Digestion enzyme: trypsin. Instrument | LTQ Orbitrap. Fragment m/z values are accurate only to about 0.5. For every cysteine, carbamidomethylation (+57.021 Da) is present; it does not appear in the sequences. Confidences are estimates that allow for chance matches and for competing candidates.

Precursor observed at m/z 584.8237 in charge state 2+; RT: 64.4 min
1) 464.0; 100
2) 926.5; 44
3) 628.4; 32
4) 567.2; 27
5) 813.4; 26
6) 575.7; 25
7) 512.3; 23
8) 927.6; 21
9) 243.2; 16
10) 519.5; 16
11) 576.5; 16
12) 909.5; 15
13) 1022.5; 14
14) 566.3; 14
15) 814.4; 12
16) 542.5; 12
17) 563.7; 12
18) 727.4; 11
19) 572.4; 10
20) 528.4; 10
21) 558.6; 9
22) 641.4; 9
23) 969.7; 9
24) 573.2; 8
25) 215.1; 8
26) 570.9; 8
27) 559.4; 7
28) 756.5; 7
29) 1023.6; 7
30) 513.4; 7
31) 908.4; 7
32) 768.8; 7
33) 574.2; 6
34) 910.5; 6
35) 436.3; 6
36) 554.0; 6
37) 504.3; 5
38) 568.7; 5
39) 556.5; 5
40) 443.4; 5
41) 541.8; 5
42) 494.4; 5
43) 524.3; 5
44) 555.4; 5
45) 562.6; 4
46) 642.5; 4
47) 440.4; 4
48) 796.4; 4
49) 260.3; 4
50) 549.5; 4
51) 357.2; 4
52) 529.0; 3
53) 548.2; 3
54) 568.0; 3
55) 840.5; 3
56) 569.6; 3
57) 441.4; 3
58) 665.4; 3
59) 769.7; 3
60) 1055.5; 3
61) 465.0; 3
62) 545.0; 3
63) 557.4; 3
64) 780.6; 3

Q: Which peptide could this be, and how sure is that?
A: IELGDHMIIK - 99%

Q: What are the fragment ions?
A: 215.1 (a2+), 243.2 (b2+), 260.3 (y2+), 464.0 (y8++), 504.3 (y4+), 519.5 (y9-H2O++), 528.4 (y9++ or b5+), 575.7 (precursor-H2O++), 641.4 (y5+), 642.5 (y5+ isotope), 665.4 (b6+), 756.5 (y6+), 813.4 (y7+), 814.4 (y7+ isotope), 908.4 (y8-H2O+), 909.5 (b8+ or y8-NH3+), 926.5 (y8+), 927.6 (y8+ isotope), 1022.5 (b9+), 1023.6 (b9+ isotope), 1055.5 (y9+)

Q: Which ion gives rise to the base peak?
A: m/z 464.0 represents y8++, namely the last 8 residues (LGDHMIIK), charge 2+.

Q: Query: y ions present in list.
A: y2, y4, y5, y6, y7, y8 and y9.

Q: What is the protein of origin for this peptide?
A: Oxysterol-binding protein homolog 6 (OSH6, Q02201), residues 234 to 243.

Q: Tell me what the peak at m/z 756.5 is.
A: mz=756.5; ion=y6+; description=the last 6 residues (DHMIIK), charge 1+